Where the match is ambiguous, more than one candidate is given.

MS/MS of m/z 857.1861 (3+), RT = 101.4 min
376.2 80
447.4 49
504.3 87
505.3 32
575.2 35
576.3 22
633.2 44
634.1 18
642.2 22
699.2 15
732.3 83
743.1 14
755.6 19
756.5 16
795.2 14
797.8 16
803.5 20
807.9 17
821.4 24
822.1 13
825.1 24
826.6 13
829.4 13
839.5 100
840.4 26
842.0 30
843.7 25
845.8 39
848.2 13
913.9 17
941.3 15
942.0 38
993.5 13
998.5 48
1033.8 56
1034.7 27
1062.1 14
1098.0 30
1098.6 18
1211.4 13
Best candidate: [TMT6plex]-ELGISPIVTSGLIMQLLAGAK[TMT6plex]
Est. probability: 90%
Could also be: none in contention
Chemical formula: C111[13C]8H207N25[15N]2O32S | Calculated mass: 2568.5330 Da | Share of listed intensity explained: 44% | Cleavages seen: 9 of 20
Interpreted peaks: 376.2: y(1); 447.4: y(2); 504.3: y(3); 575.2: y(4); 826.6: b(6); 699.2: b(12)(2+); 755.6: b(13)(2+); 821.4: b(14)(2+); 942.0: b(16)(2+); 998.5: b(17)(2+); 1033.8: b(18)(2+); 1062.1: b(19)(2+); 642.2: b(4) or b(11)(2+); 505.3: y(3)+i

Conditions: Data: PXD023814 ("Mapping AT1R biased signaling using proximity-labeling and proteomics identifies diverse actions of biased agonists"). Taxon: Homo sapiens. Peptides were generated by digestion with trypsin. Fragmentation was carried out by CID. Fragment m/z values are accurate only to about 0.5.